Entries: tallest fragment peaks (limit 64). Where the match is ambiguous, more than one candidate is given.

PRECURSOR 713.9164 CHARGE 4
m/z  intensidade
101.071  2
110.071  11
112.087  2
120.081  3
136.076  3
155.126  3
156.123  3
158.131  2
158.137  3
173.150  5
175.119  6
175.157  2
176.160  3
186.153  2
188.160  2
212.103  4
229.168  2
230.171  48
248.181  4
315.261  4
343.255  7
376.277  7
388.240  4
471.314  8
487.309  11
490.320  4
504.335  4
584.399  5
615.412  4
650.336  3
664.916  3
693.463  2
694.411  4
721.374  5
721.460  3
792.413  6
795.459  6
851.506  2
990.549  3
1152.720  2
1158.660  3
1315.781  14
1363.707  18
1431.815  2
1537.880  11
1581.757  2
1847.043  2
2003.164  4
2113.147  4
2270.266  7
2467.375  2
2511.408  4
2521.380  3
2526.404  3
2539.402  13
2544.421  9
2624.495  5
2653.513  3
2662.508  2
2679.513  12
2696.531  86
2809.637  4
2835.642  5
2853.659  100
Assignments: 376.28 y1 +K[TMT6plex] | 490.32 y3 +GG | 694.41 y5 +GF | 795.46 y6 +T | 1152.72 y7 +K[TMT6plex] | 1315.78 y8 +Y | 2003.16 y12 | 343.26 b1 +[TMT6plex]-L | 471.31 b2 +Q | 584.40 b3 +L | 721.46 b4 +H | 1537.88 b9 | 315.26 a1 | 693.46 a4 | 101.07 Imm-Q | 110.07 Imm-H | 120.08 Imm-F | 136.08 Imm-Y | 230.17 tag ion
Sequence: [TMT6plex]-LQLHESQK[TMT6plex]DYK[TMT6plex]TGFGGK[TMT6plex]
P(correct): 0.99
Modified residues: a TMT 6/10/11-plex tag on the N-terminus, a TMT 6/10/11-plex tag on K8, a TMT 6/10/11-plex tag on K11 and a TMT 6/10/11-plex tag on K17; Error: -0.1 ppm; Explained intensity: 28%; Bond coverage: 11 of 16; Organism: Homo sapiens; Observed mass: 2851.636 Da; Order not fixed by the main ion series: S6-D9, G13-F14

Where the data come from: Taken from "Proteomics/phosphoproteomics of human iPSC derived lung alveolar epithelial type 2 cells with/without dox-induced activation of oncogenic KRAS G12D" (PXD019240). The material is from Homo sapiens. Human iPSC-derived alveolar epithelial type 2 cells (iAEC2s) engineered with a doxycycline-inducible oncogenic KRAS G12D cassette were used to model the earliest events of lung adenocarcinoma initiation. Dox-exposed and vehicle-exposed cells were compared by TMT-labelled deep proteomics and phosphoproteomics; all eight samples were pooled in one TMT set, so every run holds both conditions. Experimental condition: strain: iPSC line with NKX2-1 GFP and SFTPC tdTomato reporters; material: iPSC-derived alveolar epithelial type 2 cells; genotype: doxycycline-inducible KRAS G12D in AAVS1; extract: whole proteome; tmt mix: doxycycline vs vehicle. Proteolysis: trypsin. The peptides were measured on Q Exactive HF-X. The software merged each recognised isotope cluster into one peak at charge 1.